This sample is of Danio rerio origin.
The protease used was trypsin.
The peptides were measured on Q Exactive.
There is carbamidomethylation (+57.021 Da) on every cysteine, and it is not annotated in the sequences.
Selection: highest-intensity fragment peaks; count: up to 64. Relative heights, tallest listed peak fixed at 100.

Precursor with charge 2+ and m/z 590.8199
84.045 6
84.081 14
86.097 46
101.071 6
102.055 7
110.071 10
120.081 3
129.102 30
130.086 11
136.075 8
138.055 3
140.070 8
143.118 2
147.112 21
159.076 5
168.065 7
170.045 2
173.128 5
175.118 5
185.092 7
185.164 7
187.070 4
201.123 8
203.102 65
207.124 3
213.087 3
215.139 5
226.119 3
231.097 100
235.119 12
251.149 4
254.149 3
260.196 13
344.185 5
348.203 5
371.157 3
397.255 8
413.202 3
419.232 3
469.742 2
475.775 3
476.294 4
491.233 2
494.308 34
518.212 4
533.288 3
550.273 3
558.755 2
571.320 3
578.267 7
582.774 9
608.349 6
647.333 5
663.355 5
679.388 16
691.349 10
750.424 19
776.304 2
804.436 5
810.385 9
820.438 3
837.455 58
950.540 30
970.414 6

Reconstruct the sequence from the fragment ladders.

A neutral mass of 1179.625 Da follows from the precursor at m/z 590.8199 with charge 2+.

y series, C-terminal end first, starting from the mass of water plus a proton (19.018):
y1 147.112: +128.094 = K
y2 260.196: +113.084 = L/I
y3 397.255: +137.059 = H
y4 494.308: +97.053 = P
y5 608.349: +114.041 = N
y6 679.388: +71.039 = A
y7 750.424: +71.036 = A
y8 837.455: +87.031 = S
y9 950.540: +113.085 = L/I
The whole peptide (MH+) lies 230.09 above the last y ion, matching possibly E + T, or M + V

Take a proton (1.007) as the start and read the b series from the N-terminus:
b2 231.097: +230.090 = possibly E + T, or M + V
b3 344.185: +113.088 = L/I

So far the sequence reads {230.090}LSAANPHLK, with masses in place of the unread parts. L is written for L/I.

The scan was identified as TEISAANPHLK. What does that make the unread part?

Gap 230.090 -> TE (230.090)
Whole peptide: calculated 1179.625 Da, measured 1179.625.

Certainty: secure, 99%
Matched peaks: y1 (147.11), y2 (260.20), y3 (397.26), y4 (494.31), y5 (608.35), y6 (679.39), y7 (750.42), y8 (837.46), y8^2 (419.23), y9 (950.54), y9^2 (475.78), b2 (231.10), b3 (344.19), y1-18 (129.10), y1-17 (130.09), y4-18 (476.29), b2-18 (213.09), b4-18 (413.20), a2 (203.10), internal SA (159.08), internal IS-28 (173.13), internal IS (201.12), internal PH-28 (207.12), internal PH (235.12), internal HL (251.15), internal PHL (348.20), immonium E-18 (84.05), immonium K-17 (84.08), immonium L/I (86.10), immonium E (102.06), immonium H (110.07)